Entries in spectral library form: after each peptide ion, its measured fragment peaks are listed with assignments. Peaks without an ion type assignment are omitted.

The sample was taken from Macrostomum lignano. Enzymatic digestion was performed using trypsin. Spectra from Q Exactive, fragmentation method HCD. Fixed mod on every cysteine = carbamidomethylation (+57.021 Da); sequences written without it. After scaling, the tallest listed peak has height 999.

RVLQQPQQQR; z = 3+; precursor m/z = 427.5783
656.3481 [999] y5
369.2611 [745] b3
497.3199 [689] b4
101.0716 [609] immonium Q
175.1192 [393] y1
431.2363 [376] y3
256.1770 [345] b2
625.3785 [259] b5
559.2955 [256] y4
328.6775 [246] y5²⁺
542.2684 [228] y4-NH3
597.3832 [209] a5
469.3254 [203] a4
341.2660 [185] a3
226.1188 [177] int. QP
303.1776 [154] y2
249.1636 [127] b4²⁺
228.1822 [116] a2
414.2089 [113] y3-NH3
112.0874 [97] immonium R-NH3
320.1642 [90] y5-NH3²⁺
286.1515 [89] y2-NH3
158.0926 [87] y1-NH3
767.3815 [85] y6-NH3
Estimated probability: 0.99

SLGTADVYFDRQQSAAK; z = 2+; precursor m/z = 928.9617
173.1289 [999] a2
201.1238 [956] b2
129.1026 [896] y1-H2O
218.1503 [432] y2
147.1129 [425] y1
130.0865 [329] y1-NH3
1213.5989 [305] y10
258.1455 [271] b3
159.0764 [255] int. GT
376.2185 [241] y4
120.0811 [225] immonium F
1050.5287 [208] y9
345.1399 [204] int. GTAD
136.0758 [197] immonium Y
341.1811 [192] b4-H2O
545.2559 [178] b6
828.8996 [170] y15²⁺
1312.6545 [168] y11
788.4372 [165] y7
289.1862 [151] y3
1427.6820 [147] y12
Estimated probability: 0.99

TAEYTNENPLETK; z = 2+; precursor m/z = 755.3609
173.0923 [999] b2
145.0973 [826] a2
587.3407 [537] y5
302.1347 [461] b3
129.1025 [329] y1-H2O
1045.5182 [328] y9
248.1606 [309] y2
136.0759 [307] immonium Y
265.1186 [252] int. YT
944.4725 [217] y8
1208.5802 [207] y10
701.3832 [202] y6
147.1129 [168] y1
102.0555 [160] immonium E
247.1081 [129] int. YT-H2O
340.1867 [123] int. PLE
359.1925 [119] y3-H2O
830.4260 [114] y7
201.0875 [108] int. AE
377.2032 [107] y3
284.1244 [106] b3-H2O
130.0865 [93] y1-NH3
155.0816 [87] b2-H2O
216.0983 [81] int. TN
244.0928 [78] int. NE
293.1131 [76] int. EY
1337.6184 [74] y11
358.1387 [74] int. NEN
Estimated probability: 0.99

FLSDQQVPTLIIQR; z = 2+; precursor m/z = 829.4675
840.5314 [999] y7
120.0812 [693] immonium F
233.1650 [516] a2
175.1192 [234] y1
939.5994 [209] y8
261.1604 [184] b2
416.2619 [157] y3
215.1395 [153] int. TL
1067.6573 [116] y9
459.1837 [106] int. SDQQ
197.1284 [94] int. VP
257.1242 [93] int. QQ
101.0715 [88] immonium Q
169.1336 [87] int. VP-CO
303.1763 [80] y2
242.1494 [78] int. IQ
203.0665 [73] int. SD
529.3441 [72] y4
331.1241 [64] int. SDQ
348.1911 [61] b3
Estimated probability: 0.99

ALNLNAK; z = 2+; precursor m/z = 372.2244
157.1336 [999] a2
559.3199 [449] y5
228.1344 [312] int. LN
129.1024 [272] y1-H2O
332.1927 [260] y3
147.1128 [206] y1
200.1395 [169] y2-H2O
218.1501 [160] y2
185.1286 [155] b2
542.2933 [144] y5-NH3
445.2769 [134] y4
315.1659 [116] y3-NH3
342.1772 [115] int. NLN
201.1235 [79] y2-NH3
130.0864 [78] y1-NH3
413.2144 [77] int. NLNA
672.4037 [49] y6
299.1714 [41] b3
455.2611 [41] int. LNLN
186.0873 [32] int. NA
158.0924 [27] int. NA-CO
Estimated probability: 0.90

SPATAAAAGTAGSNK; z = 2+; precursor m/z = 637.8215
185.0922 [999] b2
847.4279 [848] y10
256.1292 [766] b3
776.3906 [754] y9
129.1025 [743] y1-H2O
157.0973 [736] a2
705.3533 [666] y8
918.4645 [662] y11
634.3165 [643] y7
339.1665 [494] b4-H2O
1019.5123 [468] y12
410.2035 [463] b5-H2O
238.1188 [394] b3-H2O
405.2097 [389] y4
357.1771 [366] b4
252.1345 [359] int. PAT-H2O
169.0974 [298] int. PA
476.2480 [298] y5
1090.5488 [271] y13
481.2412 [265] b6-H2O
270.1450 [222] int. PAT
261.1558 [203] y2
428.2144 [193] b5
499.2519 [165] b6
244.1293 [155] y2-NH3
173.0921 [148] int. AT
141.1023 [146] int. PA-CO
577.2955 [145] y6
341.1822 [145] int. PATA
147.1130 [138] y1
348.1878 [129] y3
Estimated probability: 0.99